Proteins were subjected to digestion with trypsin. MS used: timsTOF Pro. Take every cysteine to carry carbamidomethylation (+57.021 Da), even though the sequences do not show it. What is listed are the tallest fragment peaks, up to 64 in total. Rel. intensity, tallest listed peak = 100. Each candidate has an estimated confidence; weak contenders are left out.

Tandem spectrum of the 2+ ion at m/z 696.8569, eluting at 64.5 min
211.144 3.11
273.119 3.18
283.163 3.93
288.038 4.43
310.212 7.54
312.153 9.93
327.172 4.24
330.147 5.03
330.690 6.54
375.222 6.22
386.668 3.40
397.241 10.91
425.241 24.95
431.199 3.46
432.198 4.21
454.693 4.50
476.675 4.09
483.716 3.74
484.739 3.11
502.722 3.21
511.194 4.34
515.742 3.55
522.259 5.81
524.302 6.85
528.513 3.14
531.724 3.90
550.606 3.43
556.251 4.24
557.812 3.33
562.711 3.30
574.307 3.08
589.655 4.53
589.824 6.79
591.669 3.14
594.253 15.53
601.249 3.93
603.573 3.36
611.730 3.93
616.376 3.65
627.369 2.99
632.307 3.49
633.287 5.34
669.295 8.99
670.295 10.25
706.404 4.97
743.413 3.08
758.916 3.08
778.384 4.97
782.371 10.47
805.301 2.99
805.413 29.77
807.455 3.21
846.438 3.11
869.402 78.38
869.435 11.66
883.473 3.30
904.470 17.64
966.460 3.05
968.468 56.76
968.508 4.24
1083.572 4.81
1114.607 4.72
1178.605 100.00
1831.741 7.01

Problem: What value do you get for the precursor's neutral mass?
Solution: (m/z − 1.00728) × 2 = 1391.699 Da.

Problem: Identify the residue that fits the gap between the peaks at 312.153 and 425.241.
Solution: The gap equals 113.088 and corresponds to leucine or isoleucine (L/I), which has a residue mass of 113.084.

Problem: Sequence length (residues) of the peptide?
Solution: Residues: 12.

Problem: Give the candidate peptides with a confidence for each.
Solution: VDPLVSLM[Oxidation]M[Oxidation]VEK
Conf.: secure, 99%

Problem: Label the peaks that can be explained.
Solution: internal-PL at 211.144, internal-PLV at 310.212, b3 at 312.153, y3 at 375.222, a4 at 397.241, b4 at 425.241, y8²⁺ at 484.739, y4 at 522.259, b5 at 524.302, y5 at 669.295, b7-H2O at 706.404, y6 at 782.371, b8-CH4SO at 807.455, y7 at 869.402, y8-CH4SO at 904.470, y8 at 968.468, y10-CH4SO at 1114.607, y10 at 1178.605

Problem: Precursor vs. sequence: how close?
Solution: The theoretical value, m/z 696.8593, yields a relative error of -3.4 ppm.

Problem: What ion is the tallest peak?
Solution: m/z 1178.605 represents y10, namely the last 10 residues (PLVSLMMVEK), charge 1+.

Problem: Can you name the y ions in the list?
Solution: y3, y4, y5, y6, y7, y8 and y10.